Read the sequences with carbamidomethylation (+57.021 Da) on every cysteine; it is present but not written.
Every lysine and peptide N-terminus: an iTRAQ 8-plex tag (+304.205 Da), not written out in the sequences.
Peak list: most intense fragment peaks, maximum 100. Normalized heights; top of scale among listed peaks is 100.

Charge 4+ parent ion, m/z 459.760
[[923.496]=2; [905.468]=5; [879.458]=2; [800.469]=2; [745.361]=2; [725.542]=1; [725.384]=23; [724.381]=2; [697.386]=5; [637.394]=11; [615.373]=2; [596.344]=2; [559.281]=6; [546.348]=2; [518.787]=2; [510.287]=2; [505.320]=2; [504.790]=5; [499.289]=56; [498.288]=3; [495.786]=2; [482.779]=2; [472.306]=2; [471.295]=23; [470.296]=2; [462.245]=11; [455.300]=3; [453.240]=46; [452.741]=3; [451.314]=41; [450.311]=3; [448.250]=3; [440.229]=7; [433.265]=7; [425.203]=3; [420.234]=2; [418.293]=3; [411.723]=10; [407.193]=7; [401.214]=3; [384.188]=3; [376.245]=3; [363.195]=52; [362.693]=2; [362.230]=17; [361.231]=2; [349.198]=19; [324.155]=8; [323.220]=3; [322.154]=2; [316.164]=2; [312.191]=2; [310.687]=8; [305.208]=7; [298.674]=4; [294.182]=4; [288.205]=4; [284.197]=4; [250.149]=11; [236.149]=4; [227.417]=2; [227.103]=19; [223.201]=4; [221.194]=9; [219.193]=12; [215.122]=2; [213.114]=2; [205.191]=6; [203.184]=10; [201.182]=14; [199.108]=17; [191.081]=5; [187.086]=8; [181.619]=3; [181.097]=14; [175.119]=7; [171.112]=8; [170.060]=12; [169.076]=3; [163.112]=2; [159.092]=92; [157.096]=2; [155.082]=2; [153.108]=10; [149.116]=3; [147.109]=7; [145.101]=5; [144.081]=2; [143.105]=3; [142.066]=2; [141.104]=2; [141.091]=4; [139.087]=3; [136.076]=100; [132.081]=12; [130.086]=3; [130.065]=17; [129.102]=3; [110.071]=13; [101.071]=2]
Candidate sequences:
  GHPEPTIYWK, probability 0.99
Modifications: only the fixed ones
Formula: C73[13C]14H130N20[15N]2O21
Explained intensity: 66%
Cleavages seen: 9 of 9
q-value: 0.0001
Measured neutral mass: 1835.011 Da
Peak annotations: [(110.071, "imm. H"), (136.076, "imm. Y"), (159.092, "imm. W"), (171.112, "PT-CO internal"), (181.097, "PT-H2O internal"), (199.108, "PT internal"), (227.103, "PE internal"), (250.149, "b2^2"), (294.182, "PTI-H2O internal"), (298.674, "b3^2"), (310.687, "y2-NH3^2"), (312.191, "PTI internal"), (324.155, "PEP internal"), (362.230, "b1"), (363.195, "b4^2"), (411.723, "b5^2"), (425.203, "PEPT internal"), (451.314, "y1"), (453.240, "b6-H2O^2"), (462.245, "b6^2"), (471.295, "a2"), (499.289, "b2"), (518.787, "b7^2"), (596.344, "b3"), (637.394, "y2"), (697.386, "a4"), (725.384, "b4"), (905.468, "b6-H2O")]

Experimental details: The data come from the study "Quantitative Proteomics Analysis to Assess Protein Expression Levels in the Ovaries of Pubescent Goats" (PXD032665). In terms of species, the sample is from Capra hircus. Experimental condition: strain: Anhui white goat; material: ovary; itraq mix: prepubertal and pubertal ovaries. Proteins were digested with trypsin. Instrument of acquisition: Q Exactive HF.